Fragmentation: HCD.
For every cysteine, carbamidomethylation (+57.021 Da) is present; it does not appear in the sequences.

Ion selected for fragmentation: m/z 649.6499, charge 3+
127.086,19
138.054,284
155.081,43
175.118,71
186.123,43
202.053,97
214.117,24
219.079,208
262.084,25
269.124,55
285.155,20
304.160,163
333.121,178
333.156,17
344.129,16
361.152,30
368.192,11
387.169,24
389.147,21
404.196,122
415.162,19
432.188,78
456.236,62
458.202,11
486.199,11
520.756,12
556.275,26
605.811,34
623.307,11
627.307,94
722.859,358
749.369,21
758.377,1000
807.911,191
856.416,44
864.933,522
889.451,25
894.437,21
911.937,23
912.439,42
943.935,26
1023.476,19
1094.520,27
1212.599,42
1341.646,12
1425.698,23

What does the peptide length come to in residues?
Number of residues: 18.

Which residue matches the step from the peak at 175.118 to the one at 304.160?
A residue mass of 129.043, that of glutamate (E), matches the observed gap of 129.042.

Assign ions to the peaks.
b2-CH4SO = 155.081 | y1 = 175.118 | NV-CO internal = 186.123 | NV internal = 214.117 | b2 = 219.079 | M[Oxidation]N internal = 262.084 | b3-CH4SO = 269.124 | NVA internal = 285.155 | y2 = 304.160 | b3 = 333.121 | M[Oxidation]NV internal = 361.152 | b4-CH4SO = 368.192 | a4 = 404.196 | b4-NH3 = 415.162 | b4 = 432.188 | y8²⁺ = 456.236 | b5-NH3 = 486.199 | y9²⁺ = 520.756 | y10²⁺ = 556.275 | y11²⁺ = 605.811 | y5 = 627.307 | y13²⁺ = 722.859 | y14²⁺ = 758.377 | y15²⁺ = 807.911 | y16-NH3²⁺ = 856.416 | y16²⁺ = 864.933 | y8-NH3 = 894.437 | y9-NH3 = 1023.476 | y10-NH3 = 1094.520

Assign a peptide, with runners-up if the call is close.
- AM[Oxidation]NVAFSVAEGARPPEER: 99%

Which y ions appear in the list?
y1, y2, y5, y8, y9, y10, y11, y13, y14, y15 and y16.